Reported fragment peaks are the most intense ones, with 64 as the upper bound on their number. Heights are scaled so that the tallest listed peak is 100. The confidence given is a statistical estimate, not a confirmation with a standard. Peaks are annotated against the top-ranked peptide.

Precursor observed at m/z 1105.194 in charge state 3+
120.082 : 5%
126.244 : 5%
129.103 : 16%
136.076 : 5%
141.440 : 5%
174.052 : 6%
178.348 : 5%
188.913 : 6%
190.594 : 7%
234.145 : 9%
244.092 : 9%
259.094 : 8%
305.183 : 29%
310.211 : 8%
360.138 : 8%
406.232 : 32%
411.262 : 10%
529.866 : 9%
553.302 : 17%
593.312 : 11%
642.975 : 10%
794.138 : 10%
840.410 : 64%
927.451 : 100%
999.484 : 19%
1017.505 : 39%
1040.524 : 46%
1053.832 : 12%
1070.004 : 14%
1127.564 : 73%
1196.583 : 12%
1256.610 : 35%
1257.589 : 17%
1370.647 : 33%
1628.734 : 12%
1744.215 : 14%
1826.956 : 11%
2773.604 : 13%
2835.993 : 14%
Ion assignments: 234.145 is y2 +SK; 305.183 is y3 +A; 406.232 is y4 +T; 553.302 is y5 +F; 840.410 is y8 +GTE; 927.451 is y9 +S; 1040.524 is y10 +L; 1127.564 is y11 +S; 1256.610 is y12 +E; 1370.647 is y13 +N; 1628.734 is y15 +EE; 1017.505 is b9; 129.103 is y1-H2O; 999.484 is b9-H2O; 1196.583 is b11-NH3; 1257.589 is b23-NH3++; 244.092 is int. EN; 259.094 is int. EE; 411.262 is int. PLSL; 120.082 is F immonium
Putative peptide: EDKPLSLSM[Oxidation]PVITEEEENESLSGTEFTASK 0.90
Elemental formula: C140H225N33O57S
Monoisotopic mass: 3312.5443 Da
Intensity explained: 77%
Bonds covered: 12 of 29
Protein's organism: Homo sapiens
Neutral mass: 3312.560 Da

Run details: Organism: Homo sapiens. Protease: trypsin. Fragmentation | HCD.